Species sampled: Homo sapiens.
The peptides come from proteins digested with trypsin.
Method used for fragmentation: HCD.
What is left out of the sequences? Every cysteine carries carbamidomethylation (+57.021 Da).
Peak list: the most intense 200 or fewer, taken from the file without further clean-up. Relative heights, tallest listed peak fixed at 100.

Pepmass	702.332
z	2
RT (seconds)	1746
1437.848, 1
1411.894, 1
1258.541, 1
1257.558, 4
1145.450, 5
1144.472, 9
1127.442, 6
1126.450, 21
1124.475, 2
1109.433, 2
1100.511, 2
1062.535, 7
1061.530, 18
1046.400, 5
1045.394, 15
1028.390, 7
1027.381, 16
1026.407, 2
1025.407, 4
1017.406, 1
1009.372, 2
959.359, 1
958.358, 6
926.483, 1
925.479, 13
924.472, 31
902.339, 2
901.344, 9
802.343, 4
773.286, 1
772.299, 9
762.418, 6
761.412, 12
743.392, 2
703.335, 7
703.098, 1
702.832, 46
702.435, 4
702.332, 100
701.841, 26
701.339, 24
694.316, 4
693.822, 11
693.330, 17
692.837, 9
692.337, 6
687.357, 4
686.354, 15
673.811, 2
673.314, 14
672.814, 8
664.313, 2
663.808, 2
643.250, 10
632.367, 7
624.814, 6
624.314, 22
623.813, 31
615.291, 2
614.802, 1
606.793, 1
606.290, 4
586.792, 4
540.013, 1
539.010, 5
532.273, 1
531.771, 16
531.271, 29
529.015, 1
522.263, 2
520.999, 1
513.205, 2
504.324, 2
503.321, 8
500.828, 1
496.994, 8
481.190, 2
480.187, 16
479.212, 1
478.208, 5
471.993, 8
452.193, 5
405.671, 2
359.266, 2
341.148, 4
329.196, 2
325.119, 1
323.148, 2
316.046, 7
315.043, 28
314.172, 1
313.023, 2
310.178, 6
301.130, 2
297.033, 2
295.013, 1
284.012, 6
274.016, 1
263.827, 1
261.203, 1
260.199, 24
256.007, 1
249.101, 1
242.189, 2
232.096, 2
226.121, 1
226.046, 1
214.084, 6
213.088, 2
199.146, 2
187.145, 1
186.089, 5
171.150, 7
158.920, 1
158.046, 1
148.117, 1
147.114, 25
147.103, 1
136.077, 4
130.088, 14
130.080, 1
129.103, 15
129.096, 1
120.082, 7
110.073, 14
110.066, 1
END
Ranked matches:
#1 (ac)-DGQHYEEGSVIK, probability 0.99
Molecular formula: C60H90N16O23 | Backbone bonds with an ion: 10 of 11 | Protein's organism: Homo sapiens | Precursor neutral mass: 1402.649 Da | Stretches of unproven order: G2-Q3
Assignments:
  110.073 H immonium
  129.103 y1-H2O
  130.088 y1-NH3
  136.077 Y immonium
  147.114 y1
  148.117 y1+i
  158.046 b1
  186.089 GQ internal
  242.189 y2-H2O
  260.199 y2
  261.203 y2+i
  301.130 HY internal
  323.148 GQH internal
  325.119 b3-H2O
  359.266 y3
  452.193 a4
  480.187 b4
  481.190 b4+i
  503.321 y5
  504.324 y5+i
  522.263 y9-H2O^2
  531.271 y9^2
  531.771 y9^2+i
  532.273 y9^2+2i
  586.792 y10-NH3^2
  614.802 y11-H2O^2
  615.291 y11-NH3^2
  623.813 y11^2
  624.314 y11^2+i
  624.814 y11^2+2i
  632.367 y6
  643.250 b5
  693.330 p-H2O^2
  693.822 p-NH3^2
  702.332 p^2
  702.832 p^2+i
  703.335 p^2+2i
  743.392 y7-H2O
  761.412 y7
  762.418 y7+i
  772.299 b6
  901.344 b7
  924.472 y8
  925.479 y8+i
  926.483 y8+2i
  958.358 b8
  959.359 b8+i
  1017.406 a9
  1027.381 b9-H2O
  1028.390 b9-H2O+i
  1045.394 b9
  1046.400 b9+i
  1061.530 y9
  1062.535 y9+i
  1126.450 b10-H2O
  1144.472 b10
  1257.558 b11